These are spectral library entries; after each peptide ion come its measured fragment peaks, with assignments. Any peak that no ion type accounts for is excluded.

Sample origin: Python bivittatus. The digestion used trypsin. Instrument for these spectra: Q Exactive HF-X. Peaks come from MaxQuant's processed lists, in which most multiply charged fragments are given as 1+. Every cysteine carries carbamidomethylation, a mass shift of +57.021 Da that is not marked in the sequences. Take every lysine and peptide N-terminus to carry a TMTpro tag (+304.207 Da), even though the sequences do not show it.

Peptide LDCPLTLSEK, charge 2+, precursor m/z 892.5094
305.214 16 = cleaved tag, 390.303 9 = a(1), 418.299 19 = b(1), 451.320 24 = y(1), 533.326 41 = b(2),
580.363 12 = y(2), 665.361 10 = a(3), 667.395 28 = y(3), 693.356 22 = b(3), 780.479 15 = y(4),
790.410 4 = b(4), 875.498 6 = a(5), 881.527 16 = y(5), 903.493 16 = b(5), 986.530 9 = b(6)-H2O,
1004.540 14 = b(6), 1091.663 21 = y(7), 1099.615 9 = b(7)-H2O, 1117.624 10 = b(7), 1204.660 4 = b(8),
1251.694 16 = y(8), 1333.699 5 = b(9), 1366.721 8 = y(9), 1784.012 100 = precursor
How sure: 99%

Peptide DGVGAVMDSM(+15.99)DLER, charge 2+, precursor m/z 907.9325
175.119 48 = y(1), 305.214 14 = cleaved tag, 417.246 56 = y(3), 420.241 47 = b(1), 477.263 13 = b(2),
548.337 18 = a(3), 576.331 23 = b(3), 633.353 12 = b(4), 702.341 70 = y(6)-CH4SO, 704.389 25 = b(5),
766.339 26 = y(6), 803.459 27 = b(6), 934.498 12 = b(7), 948.408 9 = y(8)-CH4SO, 1049.526 36 = b(8),
1175.535 21 = y(11)-CH4SO, 1239.530 7 = y(11), 1331.625 68 = y(13)-CH4SO, 1334.620 13 = b(11)-CH4SO, 1395.623 18 = y(13),
1814.852 100 = precursor
How sure: 99%

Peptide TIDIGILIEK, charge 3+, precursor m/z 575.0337
199.181 9 = internal-IL-CO, 227.176 3 = internal-IL, 305.215 6 = cleaved tag, 406.262 4 = b(1), 451.320 35 = y(1),
519.345 4 = b(2), 562.353 7 = y(2)-H2O, 580.363 46 = y(2), 634.373 29 = b(3), 693.446 21 = y(3),
747.457 11 = b(4), 804.479 100 = b(5), 806.530 3 = y(4), 889.567 3 = a(6), 890.570 3 = a(6) isotope,
917.563 16 = b(6), 1030.646 7 = b(7)
How sure: 99%

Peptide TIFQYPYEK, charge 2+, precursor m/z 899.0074
136.076 5 = imm Y, 305.215 20 = cleaved tag, 378.267 4 = a(1), 406.262 34 = b(1), 451.320 33 = y(1),
491.352 8 = a(2), 501.336 6 = b(2)-H2O, 519.347 29 = b(2), 580.363 15 = y(2), 638.421 7 = a(3),
666.415 28 = b(3), 743.427 5 = y(3), 766.479 9 = a(4), 794.474 67 = b(4), 840.479 100 = y(4),
929.543 7 = a(5), 957.537 17 = b(5), 1003.542 31 = y(5)
How sure: 99%

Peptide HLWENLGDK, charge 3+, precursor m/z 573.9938
110.072 17 = imm H, 159.092 86 = imm W, 221.640 9 = b(1)^2+, 244.093 4 = internal-EN, 300.171 5 = internal-LW,
305.214 18 = cleaved tag, 316.129 7 = internal-WE, 414.278 19 = a(1), 430.172 5 = internal-WEN, 442.273 100 = b(1),
451.320 42 = y(1), 527.362 12 = a(2), 555.357 97 = b(2), 566.347 19 = y(2), 623.368 78 = y(3),
713.442 25 = a(3), 736.453 17 = y(4), 741.436 37 = b(3), 833.469 4 = y(5)-NH3, 850.495 11 = y(5),
870.479 56 = b(4), 956.528 6 = a(5), 962.513 4 = y(6)-NH3, 967.495 6 = b(5)-NH3, 979.537 5 = y(6),
984.521 40 = b(5), 1097.606 4 = b(6)
How sure: 99%

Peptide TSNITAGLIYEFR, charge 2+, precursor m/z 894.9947
120.081 11 = imm F, 136.076 12 = imm Y, 175.119 19 = y(1), 305.214 11 = cleaved tag, 322.187 52 = y(2),
406.261 7 = b(1), 607.336 7 = b(3), 720.421 7 = b(4), 897.483 5 = y(7), 949.526 8 = b(7),
1062.609 7 = b(8), 1069.567 8 = y(9), 1383.725 11 = y(12), 1788.980 100 = precursor
How sure: 99%